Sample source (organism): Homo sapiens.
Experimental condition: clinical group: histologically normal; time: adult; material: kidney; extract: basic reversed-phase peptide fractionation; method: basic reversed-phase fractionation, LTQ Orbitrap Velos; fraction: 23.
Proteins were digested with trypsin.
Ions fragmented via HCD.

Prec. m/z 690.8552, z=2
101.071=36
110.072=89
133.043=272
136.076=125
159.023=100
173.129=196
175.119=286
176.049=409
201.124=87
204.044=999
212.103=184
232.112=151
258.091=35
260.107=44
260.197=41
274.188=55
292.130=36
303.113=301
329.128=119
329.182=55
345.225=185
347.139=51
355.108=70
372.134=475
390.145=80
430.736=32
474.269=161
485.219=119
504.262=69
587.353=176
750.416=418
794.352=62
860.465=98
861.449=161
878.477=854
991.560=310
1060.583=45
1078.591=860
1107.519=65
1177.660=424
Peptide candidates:
* (carb)-C(cam)VSIQYLEAVR (prob. 99%)
Mods: carbamylation on the N-terminus and carbamidomethylation on C1
Chemical formula: C59H97N17O19S
Calculated mass: 1379.6867 Da
Error: +6.6 ppm
Matched intensity: 89%
Bonds covered: 10 of 10
Protein's organism: Homo sapiens
Measured neutral mass: 1379.696 Da
Order taken from the database: none
Peak assignments:
101.071=36 "imm Q"
110.072=89 "?"
133.043=272 "imm C(cam)"
136.076=125 "imm Y"
159.023=100 "?"
173.129=196 "internal SI-CO"
175.119=286 "y1"
176.049=409 "a1"
201.124=87 "internal SI"
204.044=999 "b1"
212.103=184 "?"
232.112=151 "?"
258.091=35 "?"
260.107=44 "?"
260.197=41 "?"
274.188=55 "y2"
292.130=36 "internal QY"
303.113=301 "b2"
329.128=119 "?"
329.182=55 "internal SIQ"
345.225=185 "y3"
347.139=51 "?"
355.108=70 "?"
372.134=475 "b3-H2O"
390.145=80 "b3"
430.736=32 "y7-H2O 2+"
474.269=161 "y4"
485.219=119 "b4-H2O"
504.262=69 "?"
587.353=176 "y5"
750.416=418 "y6"
794.352=62 "b6"
860.465=98 "y7-H2O"
861.449=161 "y7-NH3"
878.477=854 "y7"
991.560=310 "y8"
1060.583=45 "y9-H2O"
1078.591=860 "y9"
1107.519=65 "b9"
1177.660=424 "y10"